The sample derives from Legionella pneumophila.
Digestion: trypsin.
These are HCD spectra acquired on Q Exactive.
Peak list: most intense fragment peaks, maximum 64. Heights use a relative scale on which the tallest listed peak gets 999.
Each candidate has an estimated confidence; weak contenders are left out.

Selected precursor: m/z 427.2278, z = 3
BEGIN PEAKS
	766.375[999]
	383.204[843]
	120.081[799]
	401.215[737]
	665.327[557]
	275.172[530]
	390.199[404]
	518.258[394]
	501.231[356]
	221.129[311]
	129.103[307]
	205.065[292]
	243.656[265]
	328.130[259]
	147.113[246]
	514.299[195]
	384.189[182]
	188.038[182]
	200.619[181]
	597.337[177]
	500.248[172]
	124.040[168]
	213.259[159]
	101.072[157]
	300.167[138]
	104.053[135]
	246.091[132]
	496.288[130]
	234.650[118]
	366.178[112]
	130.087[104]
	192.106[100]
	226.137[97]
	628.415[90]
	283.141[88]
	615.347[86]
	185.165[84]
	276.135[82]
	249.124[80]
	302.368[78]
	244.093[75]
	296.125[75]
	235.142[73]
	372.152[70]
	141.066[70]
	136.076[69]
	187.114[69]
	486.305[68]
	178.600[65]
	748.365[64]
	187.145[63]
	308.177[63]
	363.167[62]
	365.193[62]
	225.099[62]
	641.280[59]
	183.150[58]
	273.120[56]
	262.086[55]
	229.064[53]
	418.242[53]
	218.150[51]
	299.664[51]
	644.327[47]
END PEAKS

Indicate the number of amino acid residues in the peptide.
Length: 12 residues.

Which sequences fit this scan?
{"KGNTITFQDGAK": 0.99}

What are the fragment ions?
147.11 = y1; 218.15 = y2; 275.17 = y3; 390.20 = y4; 518.26 = y5; 665.33 = y6; 766.38 = y7; 300.17 = b3; 401.22 = b4; 514.30 = b5; 615.35 = b6; 308.18 = b6^2; 129.10 = y1-H2O; 130.09 = y1-NH3; 500.25 = y5-H2O; 501.23 = y5-NH3; 748.37 = y7-H2O; 283.14 = b3-NH3; 383.20 = b4-H2O; 384.19 = b4-NH3; 192.11 = b4-H2O^2; 496.29 = b5-H2O; 597.34 = b6-H2O; 299.66 = b6-NH3^2; 486.31 = a5; 221.13 = internal-TF-CO; 244.09 = internal-QD; 249.12 = internal-TF; 273.12 = internal-GNT; 276.14 = internal-FQ; 372.15 = internal-QDGA; 101.07 = immonium Q; 120.08 = immonium F